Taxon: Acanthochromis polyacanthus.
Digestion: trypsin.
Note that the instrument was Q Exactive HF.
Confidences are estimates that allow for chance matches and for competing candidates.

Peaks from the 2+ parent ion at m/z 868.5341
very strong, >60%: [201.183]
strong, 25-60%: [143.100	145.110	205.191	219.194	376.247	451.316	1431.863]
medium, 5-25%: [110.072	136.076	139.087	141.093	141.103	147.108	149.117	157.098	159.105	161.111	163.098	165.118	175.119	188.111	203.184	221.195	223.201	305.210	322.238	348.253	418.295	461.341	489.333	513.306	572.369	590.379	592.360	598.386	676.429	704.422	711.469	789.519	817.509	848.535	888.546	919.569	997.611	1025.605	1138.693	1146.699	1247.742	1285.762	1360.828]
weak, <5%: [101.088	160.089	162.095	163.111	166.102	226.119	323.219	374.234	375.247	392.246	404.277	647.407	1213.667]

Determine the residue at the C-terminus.
K, that is, lysine.

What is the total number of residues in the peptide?
It contains 11 residues.

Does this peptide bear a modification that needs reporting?
Yes, the peptide is modified: an iTRAQ 8-plex tag on the N-terminus and an iTRAQ 8-plex tag on K11.

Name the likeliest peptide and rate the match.
1. (itraq8)-ALTGGIAHLFK(itraq8) 99%

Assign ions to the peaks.
376.247 (b1), 451.316 (y1), 888.546 (b7), 305.210 (intact tag), 489.333 (b2), 676.429 (a5), 110.072 (immonium H), 598.386 (y2), 1025.605 (b8), 817.509 (b6), 704.422 (b5), 711.469 (y3), 848.535 (y4), 1247.742 (y9), 513.306 (b8^2), 919.569 (y5), 1138.693 (b9), 1360.828 (y10), 1146.699 (y8), 461.341 (a2), 590.379 (b3), 997.611 (a8), 1285.762 (b10), 348.253 (a1), 789.519 (a6), 572.369 (b3-H2O), 647.407 (b4)

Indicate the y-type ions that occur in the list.
y1, y2, y3, y4, y5, y8, y9 and y10.

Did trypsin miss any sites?
No.